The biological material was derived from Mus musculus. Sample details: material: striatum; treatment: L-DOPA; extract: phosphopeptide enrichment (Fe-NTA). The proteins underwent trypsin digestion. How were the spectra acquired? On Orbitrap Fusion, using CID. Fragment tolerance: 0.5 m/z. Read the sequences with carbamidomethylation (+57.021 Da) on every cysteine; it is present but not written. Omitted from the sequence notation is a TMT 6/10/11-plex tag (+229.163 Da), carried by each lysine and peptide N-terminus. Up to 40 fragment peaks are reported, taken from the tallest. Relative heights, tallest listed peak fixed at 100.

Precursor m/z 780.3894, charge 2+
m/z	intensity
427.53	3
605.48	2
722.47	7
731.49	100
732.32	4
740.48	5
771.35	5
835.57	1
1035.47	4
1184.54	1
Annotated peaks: 605.48: y4, 835.57: y6 +TE, 1035.47: y8 +AE, 427.53: b3-H3PO4, 731.49: parent-H3PO4^2+, 771.35: parent-H2O^2+
Putative peptide: AGS[Phospho]AETESAAK (0.90)
Calculated mass: 1558.7646 Da | Mass error: -0.2 ppm | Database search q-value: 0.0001 | Organism: Mus musculus | Observed mass: 1558.764 Da